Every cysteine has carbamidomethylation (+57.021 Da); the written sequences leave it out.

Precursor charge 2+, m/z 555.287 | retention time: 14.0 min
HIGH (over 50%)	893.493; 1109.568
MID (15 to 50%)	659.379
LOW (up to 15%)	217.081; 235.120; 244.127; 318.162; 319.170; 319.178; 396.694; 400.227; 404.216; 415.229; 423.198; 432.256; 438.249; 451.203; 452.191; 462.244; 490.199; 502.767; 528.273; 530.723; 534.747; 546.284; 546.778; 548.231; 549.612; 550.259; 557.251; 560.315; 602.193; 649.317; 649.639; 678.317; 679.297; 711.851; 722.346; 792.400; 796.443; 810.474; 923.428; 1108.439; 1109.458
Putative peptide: SEPHVQISGR
Chance of being right: 65%
Other contenders: SEPHVQLSGR [30%]
These differ only by I and L, which have the same mass.
Marked peaks, taking the likeliest candidate: 217.081: b(2), 235.120: int. PH, 319.170: y(3), 415.229: y(4)-NH3, 432.256: y(4), 438.249: y(8)-H2O^2, 462.244: int. PHVQ, 502.767: y(9)-H2O^2, 546.284: p-H2O^2, 546.778: p-NH3^2, 550.259: b(5), 560.315: y(5), 659.379: y(6), 678.317: b(6), 796.443: y(7), 893.493: y(8), 1109.568: p

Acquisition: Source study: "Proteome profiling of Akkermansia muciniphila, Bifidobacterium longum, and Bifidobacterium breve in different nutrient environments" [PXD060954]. The sample was prepared from Akkermansia muciniphila ATCC BAA-835. Cell pellets lysed in 8 M urea, reduced, FASP alkylation and trypsin digestion, C18 ZipTip desalting; nanoElute C18 (25 cm Aurora) separation on a timsTOF Pro in positive DDA-PASEF mode; spectral counting (NSAF) quantification. Sample details: strain: ATCC BAA-835; treatment: monoculture; medium: BHI base medium; material: cell pellet; time: 24 h. Peptides were produced with trypsin as the protease. The data come from timsTOF Pro.